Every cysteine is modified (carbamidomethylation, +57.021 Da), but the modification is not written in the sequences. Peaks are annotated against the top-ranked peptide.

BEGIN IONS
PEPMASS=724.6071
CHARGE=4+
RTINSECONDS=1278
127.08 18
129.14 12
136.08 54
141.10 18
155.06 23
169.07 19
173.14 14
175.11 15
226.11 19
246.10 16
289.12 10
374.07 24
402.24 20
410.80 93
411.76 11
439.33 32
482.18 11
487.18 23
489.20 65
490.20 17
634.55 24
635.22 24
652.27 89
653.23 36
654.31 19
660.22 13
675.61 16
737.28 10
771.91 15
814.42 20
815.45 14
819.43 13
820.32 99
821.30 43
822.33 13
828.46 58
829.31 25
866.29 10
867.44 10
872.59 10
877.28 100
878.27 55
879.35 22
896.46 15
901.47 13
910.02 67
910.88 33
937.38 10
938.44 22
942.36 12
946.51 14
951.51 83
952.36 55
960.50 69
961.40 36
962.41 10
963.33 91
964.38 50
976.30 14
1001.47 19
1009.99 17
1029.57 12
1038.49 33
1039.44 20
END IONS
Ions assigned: immonium Y at 136.08; b2-H2O at 169.07; y1 at 175.11; y2 at 289.12; y3 at 402.24; y7^2 at 410.80; y8^2 at 439.33; y4 at 489.20; y4 M+1 at 490.20; y5 at 652.27; y5 M+1 at 653.23; b6 at 660.22; b14^2 at 771.91; b15-H2O^2 at 819.43; y7 at 820.32; y7 M+1 at 821.30; b15^2 at 828.46; y8 at 877.28; y8 M+1 at 878.27; b16^2 at 910.02; y25^3 or a9 at 942.36; b17-H2O^2 at 951.51; b17^2 at 960.50; y17^2 at 963.33; y9 at 976.30; b18^2 at 1009.99; b19-H2O^2 at 1029.57; b19^2 at 1038.49
Ranking:
1) AN[Deamidated]GCQKPVNVDRDSLYTVGPAYSLNR - moderate, 65%
2) ANGCQKPVN[Deamidated]VDRDSLYTVGPAYSLNR - very low, 15%
3) ANGCQ[Deamidated]KPVNVDRDSLYTVGPAYSLNR - very low, 5%
Protein: RE01730p (Swim, Q7JWQ7) | Location: 296-321 | Taxon: Drosophila melanogaster

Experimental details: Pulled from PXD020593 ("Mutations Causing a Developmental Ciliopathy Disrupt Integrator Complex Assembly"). Organisms in this study: Drosophila melanogaster and Homo sapiens. Protein cleavage by trypsin. What were the spectra measured on? Orbitrap Fusion. The fragment scans are low resolution (about ±0.5 m/z).